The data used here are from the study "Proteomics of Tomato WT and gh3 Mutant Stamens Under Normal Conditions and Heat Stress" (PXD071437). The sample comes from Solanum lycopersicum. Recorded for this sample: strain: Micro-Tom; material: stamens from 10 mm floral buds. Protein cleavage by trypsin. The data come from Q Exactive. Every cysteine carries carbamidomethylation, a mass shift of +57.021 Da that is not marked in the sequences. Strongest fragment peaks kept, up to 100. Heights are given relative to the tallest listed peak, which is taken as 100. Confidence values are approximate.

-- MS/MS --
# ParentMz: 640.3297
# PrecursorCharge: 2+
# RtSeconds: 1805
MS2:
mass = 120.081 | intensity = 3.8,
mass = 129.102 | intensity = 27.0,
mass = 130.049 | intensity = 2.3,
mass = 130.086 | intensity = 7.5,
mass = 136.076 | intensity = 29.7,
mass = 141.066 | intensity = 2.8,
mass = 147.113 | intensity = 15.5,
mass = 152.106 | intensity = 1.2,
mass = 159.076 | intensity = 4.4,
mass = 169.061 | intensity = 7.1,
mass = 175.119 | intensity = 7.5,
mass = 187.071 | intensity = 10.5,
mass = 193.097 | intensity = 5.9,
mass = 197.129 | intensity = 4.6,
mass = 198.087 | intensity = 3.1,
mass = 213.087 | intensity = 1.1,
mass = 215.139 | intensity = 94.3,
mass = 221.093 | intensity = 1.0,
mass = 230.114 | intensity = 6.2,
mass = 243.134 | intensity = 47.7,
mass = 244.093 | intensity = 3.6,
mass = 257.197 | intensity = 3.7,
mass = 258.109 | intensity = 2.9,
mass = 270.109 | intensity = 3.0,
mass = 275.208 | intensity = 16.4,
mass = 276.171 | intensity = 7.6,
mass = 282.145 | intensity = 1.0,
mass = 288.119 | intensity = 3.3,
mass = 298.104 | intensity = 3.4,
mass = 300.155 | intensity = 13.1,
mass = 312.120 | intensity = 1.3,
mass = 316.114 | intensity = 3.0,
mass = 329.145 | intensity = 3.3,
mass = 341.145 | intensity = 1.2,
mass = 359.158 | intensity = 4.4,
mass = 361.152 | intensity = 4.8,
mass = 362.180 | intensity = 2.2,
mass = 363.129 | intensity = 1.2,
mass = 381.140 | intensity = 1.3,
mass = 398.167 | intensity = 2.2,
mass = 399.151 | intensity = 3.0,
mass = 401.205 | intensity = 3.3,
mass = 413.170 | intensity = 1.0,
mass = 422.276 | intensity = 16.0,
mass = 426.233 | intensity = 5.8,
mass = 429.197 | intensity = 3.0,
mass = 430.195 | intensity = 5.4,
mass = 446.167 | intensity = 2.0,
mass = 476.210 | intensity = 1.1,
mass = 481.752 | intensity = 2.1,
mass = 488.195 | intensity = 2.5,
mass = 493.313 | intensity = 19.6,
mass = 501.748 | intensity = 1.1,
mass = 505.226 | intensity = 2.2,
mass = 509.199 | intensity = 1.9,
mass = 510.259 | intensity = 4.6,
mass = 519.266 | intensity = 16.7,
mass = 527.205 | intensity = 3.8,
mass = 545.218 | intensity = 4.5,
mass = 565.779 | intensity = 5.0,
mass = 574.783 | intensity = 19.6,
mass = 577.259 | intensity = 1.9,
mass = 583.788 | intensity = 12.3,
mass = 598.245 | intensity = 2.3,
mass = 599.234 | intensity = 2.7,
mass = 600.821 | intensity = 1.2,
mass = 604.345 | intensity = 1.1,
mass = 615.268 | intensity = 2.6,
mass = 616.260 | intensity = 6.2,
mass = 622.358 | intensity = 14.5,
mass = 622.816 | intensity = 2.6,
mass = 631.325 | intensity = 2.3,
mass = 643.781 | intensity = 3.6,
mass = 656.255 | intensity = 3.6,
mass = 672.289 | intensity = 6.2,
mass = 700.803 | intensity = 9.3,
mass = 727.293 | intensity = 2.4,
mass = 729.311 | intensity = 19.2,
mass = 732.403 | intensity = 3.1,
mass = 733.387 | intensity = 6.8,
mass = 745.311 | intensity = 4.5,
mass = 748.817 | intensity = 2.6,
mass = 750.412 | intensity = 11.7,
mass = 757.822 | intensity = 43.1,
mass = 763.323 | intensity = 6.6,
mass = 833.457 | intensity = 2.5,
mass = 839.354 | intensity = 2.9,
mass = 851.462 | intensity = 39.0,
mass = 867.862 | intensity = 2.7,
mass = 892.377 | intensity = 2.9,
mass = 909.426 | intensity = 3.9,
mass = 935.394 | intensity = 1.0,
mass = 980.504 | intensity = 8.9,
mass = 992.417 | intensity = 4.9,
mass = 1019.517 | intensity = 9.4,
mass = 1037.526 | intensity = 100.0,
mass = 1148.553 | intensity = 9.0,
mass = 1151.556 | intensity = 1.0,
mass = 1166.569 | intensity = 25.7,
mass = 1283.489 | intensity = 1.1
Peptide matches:
1) LEGETQEAFKK, 0.99
Molecular formula: C56H90N14O20
Error: -0.6 ppm
Matched intensity: 72%
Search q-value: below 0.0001
Measured neutral mass: 1278.645 Da
Peaks accounted for: y9 1037.53; a2 215.14; b2 243.13; y7 851.46; y1-H2O 129.10; y10 1166.57; y4 493.31; y10-H2O++ 574.78; y9++ 519.27; y2 275.21; y3 422.28; y1 147.11; y5 622.36; b3 300.16; y10++ 583.79; y6 750.41; internal EG 187.07; y9-H2O 1019.52; y10-H2O 1148.55; y8 980.50; internal FK 276.17; y1-NH3 130.09; internal EG-H2O 169.06; y6-NH3 733.39; internal TQ 230.11; y7++ 426.23; internal TQEA 430.20; y9-H2O++ 510.26; internal EG-CO 159.08; internal ETQ 359.16; imm(F) 120.08; y2-H2O 257.20; internal EGE-H2O 298.10; a4 401.21; internal GET 288.12; internal QEA 329.15; y6-H2O 732.40; internal GET-H2O 270.11; internal EGE 316.11; b4 429.20; internal QE 258.11; internal ETQE 488.20; y7-H2O 833.46; p-H2O++ 631.33; y8-H2O++ 481.75; internal ETQ-H2O 341.15; y5-H2O 604.35; b3-H2O 282.15